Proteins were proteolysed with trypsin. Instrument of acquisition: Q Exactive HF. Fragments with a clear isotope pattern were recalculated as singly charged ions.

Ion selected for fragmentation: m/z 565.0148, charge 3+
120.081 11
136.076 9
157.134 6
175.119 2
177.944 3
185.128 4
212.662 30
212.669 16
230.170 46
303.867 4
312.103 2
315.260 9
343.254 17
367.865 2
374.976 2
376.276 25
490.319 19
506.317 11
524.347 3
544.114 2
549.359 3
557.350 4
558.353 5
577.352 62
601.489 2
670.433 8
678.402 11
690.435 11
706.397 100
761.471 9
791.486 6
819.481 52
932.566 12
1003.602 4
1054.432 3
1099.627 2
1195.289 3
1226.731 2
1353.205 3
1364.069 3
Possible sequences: {"[TMT6plex]-IYAELLALSNK[TMT6plex]": "99%"}
Modifications: a TMT 6/10/11-plex tag on the N-terminus and a TMT 6/10/11-plex tag on K11; Chemical formula: C73[13C]8H135N15[15N]2O21; Error: -0.1 ppm; Matched intensity: 79%; Bond coverage: 9 of 10; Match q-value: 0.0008; Residues the ladder does not order: L8-S9
Fragment ions: [(376.276, "y1"), (490.319, "y2"), (690.435, "y4"), (761.471, "y5"), (343.254, "b1"), (506.317, "b2"), (577.352, "b3"), (706.397, "b4"), (819.481, "b5"), (932.566, "b6"), (1003.602, "b7"), (315.260, "a1"), (549.359, "a3"), (678.402, "a4"), (791.486, "a5"), (157.134, "internal-LA-CO"), (185.128, "internal-LA"), (136.076, "imm(Y)"), (230.170, "cleaved tag")]